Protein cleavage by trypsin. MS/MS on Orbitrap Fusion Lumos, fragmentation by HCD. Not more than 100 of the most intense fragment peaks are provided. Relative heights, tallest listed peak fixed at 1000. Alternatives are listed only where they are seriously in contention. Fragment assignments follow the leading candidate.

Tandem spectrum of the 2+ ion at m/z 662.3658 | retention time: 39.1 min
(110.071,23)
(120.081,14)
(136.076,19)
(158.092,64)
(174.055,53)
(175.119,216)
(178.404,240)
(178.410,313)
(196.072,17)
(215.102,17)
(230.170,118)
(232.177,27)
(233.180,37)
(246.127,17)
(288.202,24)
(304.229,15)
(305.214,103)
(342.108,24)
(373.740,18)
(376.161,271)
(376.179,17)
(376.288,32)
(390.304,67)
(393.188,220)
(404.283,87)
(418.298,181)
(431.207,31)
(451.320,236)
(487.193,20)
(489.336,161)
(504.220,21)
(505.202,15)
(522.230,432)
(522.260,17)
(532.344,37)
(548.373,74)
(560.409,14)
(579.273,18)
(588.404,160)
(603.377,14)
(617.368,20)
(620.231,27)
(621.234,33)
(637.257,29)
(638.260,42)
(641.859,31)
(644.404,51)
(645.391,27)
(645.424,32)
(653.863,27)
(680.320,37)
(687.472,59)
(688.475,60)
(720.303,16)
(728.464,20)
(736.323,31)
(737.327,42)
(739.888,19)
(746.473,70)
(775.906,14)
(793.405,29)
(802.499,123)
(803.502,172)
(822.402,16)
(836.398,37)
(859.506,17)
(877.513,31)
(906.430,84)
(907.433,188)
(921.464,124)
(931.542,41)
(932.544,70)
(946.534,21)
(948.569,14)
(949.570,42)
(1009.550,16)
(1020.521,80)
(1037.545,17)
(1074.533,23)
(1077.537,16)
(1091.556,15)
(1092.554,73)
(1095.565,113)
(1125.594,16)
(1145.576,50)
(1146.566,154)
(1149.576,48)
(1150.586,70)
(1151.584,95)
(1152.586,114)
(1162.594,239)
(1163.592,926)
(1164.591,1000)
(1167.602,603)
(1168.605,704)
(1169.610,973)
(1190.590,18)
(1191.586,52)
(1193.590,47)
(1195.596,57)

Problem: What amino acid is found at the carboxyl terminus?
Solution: Arginine (R).

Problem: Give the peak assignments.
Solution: y1-NH3 158.092, y1 175.119, whole tag 305.214, y2-NH3 376.161, a1 390.304, y2 393.188, b1 418.298, b2 489.336, y3-H2O 504.220, y3-NH3 505.202, y3 522.230, a3 560.409, b3 588.404, y4-NH3 620.231, y4 637.257, b4 687.472, y5 736.323, b5 802.499, y7 906.430, b6 931.542

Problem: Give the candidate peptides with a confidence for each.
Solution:
1. (+304.21)-LAVVDEW(+31.99)R, probability 0.90

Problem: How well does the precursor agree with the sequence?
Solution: The expected m/z is 662.3650, making the error +1.2 ppm.

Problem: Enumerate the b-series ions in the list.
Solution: b1, b2, b3, b4, b5 and b6.

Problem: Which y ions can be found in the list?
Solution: y1, y2, y3, y4, y5 and y7.